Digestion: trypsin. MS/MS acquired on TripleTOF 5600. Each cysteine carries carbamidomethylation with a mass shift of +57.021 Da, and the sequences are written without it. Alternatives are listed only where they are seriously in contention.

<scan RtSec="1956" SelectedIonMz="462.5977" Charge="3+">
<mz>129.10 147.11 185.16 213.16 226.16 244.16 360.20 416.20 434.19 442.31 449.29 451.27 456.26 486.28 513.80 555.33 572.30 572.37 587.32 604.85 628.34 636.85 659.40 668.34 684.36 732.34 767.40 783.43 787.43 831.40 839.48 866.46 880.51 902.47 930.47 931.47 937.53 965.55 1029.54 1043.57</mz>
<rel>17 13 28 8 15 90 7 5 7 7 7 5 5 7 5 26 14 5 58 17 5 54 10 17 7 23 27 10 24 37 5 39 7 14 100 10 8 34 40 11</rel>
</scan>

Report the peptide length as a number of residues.
Residue count: 12.

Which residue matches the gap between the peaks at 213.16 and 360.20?
Taking the difference yields 147.04, in agreement with methionine (M) with oxidation, residue mass 147.04.

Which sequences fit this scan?
* IVM(ox)ELRADVVPK (99%)

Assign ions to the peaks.
129.10	y1-H2O
147.11	y1
185.16	a2
213.16	b2
226.16	y2-H2O
244.16	y2
360.20	b3
442.31	y4
513.80	y9^2
587.32	y10^2
604.85	y11-CH4SO^2
628.34	y11-NH3^2
636.85	y11^2
880.51	y8-NH3
1043.57	b9

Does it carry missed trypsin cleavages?
1 in total, after R6.

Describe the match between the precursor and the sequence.
The deviation from the calculated m/z of 462.5989 is -2.6 ppm.